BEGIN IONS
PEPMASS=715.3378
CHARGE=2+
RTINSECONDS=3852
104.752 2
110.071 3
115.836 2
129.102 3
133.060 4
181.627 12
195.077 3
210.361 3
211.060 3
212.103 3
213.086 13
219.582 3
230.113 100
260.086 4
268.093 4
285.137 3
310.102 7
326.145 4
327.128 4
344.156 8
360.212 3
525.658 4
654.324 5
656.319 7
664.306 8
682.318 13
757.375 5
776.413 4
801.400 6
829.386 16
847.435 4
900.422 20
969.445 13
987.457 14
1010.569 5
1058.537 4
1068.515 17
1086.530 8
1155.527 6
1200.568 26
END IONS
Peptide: DGSLATHFASVNPN
Conf.: near certain
Alternatives: none
Mods: none
Elemental formula: C61H92N18O22
Precursor error: -1.6 ppm
Backbone bonds with an ion: 8 of 13
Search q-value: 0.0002
Neutral mass: 1428.661 Da
Peptide ends: one end was not made by the enzyme
Residues whose order the peaks leave open: D1-S3, L4-H7
Labelled peaks:
230.113 y2
1200.568 b12
900.422 b9
1068.515 b11-H2O
829.386 b8
987.457 b10
213.086 y2-NH3
969.445 b10-H2O
682.318 b7
664.306 b7-H2O
344.156 y3
1086.530 b11
654.324 a7
260.086 b3
327.128 y3-NH3
133.060 y1
326.145 y3-H2O
212.103 y2-H2O
110.071 imm. H
285.137 internal HF

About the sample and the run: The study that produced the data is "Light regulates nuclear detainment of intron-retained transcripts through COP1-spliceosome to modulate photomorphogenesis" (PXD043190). In terms of species, the sample is from Arabidopsis thaliana. Recorded for this sample: genotype: DCS2 overexpression (YFP tag); treatment: immunoprecipitation bait DCS2 (YFP tag). Enzyme: trypsin. Measured on Orbitrap Fusion (HCD).